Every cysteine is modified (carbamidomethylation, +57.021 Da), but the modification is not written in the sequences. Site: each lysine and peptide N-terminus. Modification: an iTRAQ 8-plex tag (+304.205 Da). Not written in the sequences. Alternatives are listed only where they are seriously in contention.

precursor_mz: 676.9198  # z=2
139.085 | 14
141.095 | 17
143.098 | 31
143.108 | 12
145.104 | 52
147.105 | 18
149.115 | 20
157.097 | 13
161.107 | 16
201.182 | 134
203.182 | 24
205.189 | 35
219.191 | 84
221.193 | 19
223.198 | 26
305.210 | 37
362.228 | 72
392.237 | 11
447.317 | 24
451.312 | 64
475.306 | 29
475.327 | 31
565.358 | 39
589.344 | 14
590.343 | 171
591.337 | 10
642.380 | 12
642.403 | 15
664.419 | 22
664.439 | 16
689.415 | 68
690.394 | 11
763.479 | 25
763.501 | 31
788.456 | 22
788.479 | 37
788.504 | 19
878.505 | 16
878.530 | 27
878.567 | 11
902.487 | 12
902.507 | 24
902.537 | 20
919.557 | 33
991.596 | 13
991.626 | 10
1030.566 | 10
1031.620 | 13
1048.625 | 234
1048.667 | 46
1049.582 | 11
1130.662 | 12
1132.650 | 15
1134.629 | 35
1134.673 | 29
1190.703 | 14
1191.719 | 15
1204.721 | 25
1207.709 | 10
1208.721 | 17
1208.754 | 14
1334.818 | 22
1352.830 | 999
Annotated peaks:
* 451.312 = y1 +K
* 565.358 = y2 +N
* 664.439 = y3 +V
* 763.501 = y4 +V
* 878.530 = y5 +D
* 991.596 = y6 +L
* 362.228 = b1 +G
* 475.327 = b2 +L
* 590.343 = b3 +D
* 689.415 = b4 +V
* 788.479 = b5 +V
* 902.537 = b6 +N
* 447.317 = a2
* 1352.830 = prec
First choice: GLDVVNK - 99%
Molecular formula: C46[13C]14H105N15[15N]2O17
Calculated monoisotopic mass: 1351.8285 Da
Error: -2.5 ppm
Explained intensity: 54%
Bond coverage: 6 of 6

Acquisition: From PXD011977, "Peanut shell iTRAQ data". Organism: Arachis hypogaea. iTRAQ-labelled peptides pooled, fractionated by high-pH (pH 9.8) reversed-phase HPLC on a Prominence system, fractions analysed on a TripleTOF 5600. Recorded for this sample: run type: fraction series; material: shell; extract: high-pH reversed-phase peptide fraction; itraq channels: mixed treatment conditions. Proteolytic enzyme: trypsin. For these measurements the instrument was TripleTOF 5600.